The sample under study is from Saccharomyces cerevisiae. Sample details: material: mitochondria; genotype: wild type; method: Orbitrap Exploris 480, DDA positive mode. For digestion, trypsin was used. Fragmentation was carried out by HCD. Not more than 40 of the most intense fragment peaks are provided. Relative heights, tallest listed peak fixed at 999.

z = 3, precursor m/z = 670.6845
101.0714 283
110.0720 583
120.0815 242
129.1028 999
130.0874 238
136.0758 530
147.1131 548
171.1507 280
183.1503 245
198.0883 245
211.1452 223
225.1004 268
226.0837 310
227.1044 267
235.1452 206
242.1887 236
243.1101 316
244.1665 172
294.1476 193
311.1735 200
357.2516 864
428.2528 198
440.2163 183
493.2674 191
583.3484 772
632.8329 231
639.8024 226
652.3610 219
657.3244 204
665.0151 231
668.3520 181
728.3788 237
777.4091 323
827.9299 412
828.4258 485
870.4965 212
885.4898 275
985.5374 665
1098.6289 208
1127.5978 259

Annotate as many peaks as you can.
y(1) +K = 147.1131, y(3) +PL = 357.2516, y(5) +PE = 583.3484, y(8) +SSI = 870.4965, y(10) +EQ = 1127.5978, y(11) 2+ +H = 632.8329, y(12) 2+ +A = 668.3520, y(14) 2+ +AF = 777.4091, y(15) 2+ +T = 827.9299, b(2) +QN = 243.1101, y(1)-H2O = 129.1028, y(1)-NH3 = 130.0874, y(2)-H2O = 242.1887, b(2)-H2O = 225.1004, b(2)-NH3 = 226.0837, b(4)-NH3 = 440.2163, b(7)-H2O = 728.3788, a(1) = 101.0714, p-NH3 3+ = 665.0151, int. IP-CO = 183.1503, int. IP = 211.1452, int. PE = 227.1044, H immonium = 110.0720, F immonium = 120.0815, y(15) 2+ isotope = 828.4258

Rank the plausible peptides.
QNITAFAHEQSSIPEPLK, probability 0.99

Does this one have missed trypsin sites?
Zero missed sites.

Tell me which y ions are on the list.
y1, y3, y5, y8, y10, y11, y12, y14 and y15.

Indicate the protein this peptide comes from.
Large ribosomal subunit protein uL13m (MRPL23, Q12487), residues 138 to 155.